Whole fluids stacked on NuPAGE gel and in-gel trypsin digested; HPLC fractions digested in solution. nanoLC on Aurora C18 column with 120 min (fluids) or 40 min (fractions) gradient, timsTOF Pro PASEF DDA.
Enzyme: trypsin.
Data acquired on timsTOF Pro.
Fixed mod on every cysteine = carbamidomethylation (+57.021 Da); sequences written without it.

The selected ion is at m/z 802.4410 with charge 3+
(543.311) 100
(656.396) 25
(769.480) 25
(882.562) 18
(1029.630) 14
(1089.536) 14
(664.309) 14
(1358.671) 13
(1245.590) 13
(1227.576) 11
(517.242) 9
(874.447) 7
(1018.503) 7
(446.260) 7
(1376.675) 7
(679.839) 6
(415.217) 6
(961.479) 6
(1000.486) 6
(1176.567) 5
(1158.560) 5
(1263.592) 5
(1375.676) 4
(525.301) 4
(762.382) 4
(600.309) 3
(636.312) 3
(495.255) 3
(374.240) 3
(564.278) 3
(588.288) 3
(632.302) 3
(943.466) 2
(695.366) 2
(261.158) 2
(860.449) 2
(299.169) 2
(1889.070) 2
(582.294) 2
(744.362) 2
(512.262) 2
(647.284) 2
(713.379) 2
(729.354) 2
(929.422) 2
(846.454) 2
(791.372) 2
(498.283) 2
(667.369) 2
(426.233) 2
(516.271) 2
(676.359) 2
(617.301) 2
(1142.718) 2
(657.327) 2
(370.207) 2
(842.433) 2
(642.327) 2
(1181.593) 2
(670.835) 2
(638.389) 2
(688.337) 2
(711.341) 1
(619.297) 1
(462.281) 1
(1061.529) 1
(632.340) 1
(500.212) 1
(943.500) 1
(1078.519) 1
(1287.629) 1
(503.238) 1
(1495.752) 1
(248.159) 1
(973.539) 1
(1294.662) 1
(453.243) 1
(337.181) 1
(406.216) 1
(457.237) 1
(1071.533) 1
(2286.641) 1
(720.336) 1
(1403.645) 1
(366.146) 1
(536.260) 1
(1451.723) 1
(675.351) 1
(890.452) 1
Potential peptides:
1. AQVAM[Oxidation]FPLSGASSLFILLPPTTK (0.50)
2. AQVAM[Oxidation]FPLSGASSLFLLLPPTTK (0.50)
Mass alone cannot separate the I and L versions.
Ion assignments under the best match:
248.16 y2
261.16 int LF
299.17 b3
366.15 int AM[Oxidation]F
370.21 b4
374.24 int LFI
426.23 int PLSGA
446.26 y4
453.24 b5-64
500.21 b5-17
517.24 b5
525.30 y5-18
543.31 y5
600.31 b6-64
636.31 a6
638.39 y6-18
647.28 b6-17
656.40 y6
664.31 b6
769.48 y7
846.45 a8
874.45 b8
882.56 y8
943.47 b9-18
961.48 b9
1000.49 b10-18
1018.50 b10
1029.63 y9
1071.53 b11-18
1089.54 b11
1142.72 y10
1158.56 b12-18
1176.57 b12
1245.59 b13-18
1263.59 b13
1358.67 b14-18
1376.68 b14
1889.07 y18